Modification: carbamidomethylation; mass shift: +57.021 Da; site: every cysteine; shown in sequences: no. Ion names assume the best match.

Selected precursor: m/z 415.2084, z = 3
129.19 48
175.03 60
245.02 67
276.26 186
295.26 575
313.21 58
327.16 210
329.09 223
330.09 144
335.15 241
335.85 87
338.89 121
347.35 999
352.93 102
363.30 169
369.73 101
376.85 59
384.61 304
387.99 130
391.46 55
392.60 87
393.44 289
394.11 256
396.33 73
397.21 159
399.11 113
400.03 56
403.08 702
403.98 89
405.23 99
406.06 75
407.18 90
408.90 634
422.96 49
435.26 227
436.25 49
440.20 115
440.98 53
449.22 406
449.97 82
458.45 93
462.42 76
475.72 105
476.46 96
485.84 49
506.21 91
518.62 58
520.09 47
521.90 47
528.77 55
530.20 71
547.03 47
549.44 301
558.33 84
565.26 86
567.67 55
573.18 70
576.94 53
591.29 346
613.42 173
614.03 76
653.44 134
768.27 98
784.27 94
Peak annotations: 347.35 y3, 449.22 b8^2, 591.29 y5, 384.61 b7^2, 435.26 b4, 327.16 b6^2, 276.26 y2, 653.44 b6, 369.73 y6^2, 405.23 y7^2, 768.27 b7, 476.46 y4, 506.21 b5, 436.25 b4 isotope
Ranking:
1) AIHLAM[Oxidation]DEATR (confidence 0.99)
Elemental formula: C51H86N16O18S; Matched intensity: 33%; Cleavages seen: 6 of 10; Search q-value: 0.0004; Stretches of unproven order: A1-L4, T10-R11

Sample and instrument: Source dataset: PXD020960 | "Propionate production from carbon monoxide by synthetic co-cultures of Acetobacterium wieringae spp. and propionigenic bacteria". Organisms in this study: Acetobacterium wieringae and Anaerotignum neopropionicum DSM 3847. Conditions of this sample: strain: Acetobacterium wieringae strain JM + Anaerotignum neopropionicum DSM 3847; material: cell pellet; treatment: carbon monoxide with 20 mM acetate; medium: basal medium with 1 mM formate, 0.1 g/L yeast extract, 20 mM acetate, CO/N2/CO2 (50:30:20) headspace; time: day 4; extract: SDS lysate, in-gel trypsin digest; fraction: gel slice 2. For digestion, trypsin was used. Instrument: LTQ Orbitrap, CID. Fragments were measured at unit resolution, so match them within 0.5 m/z.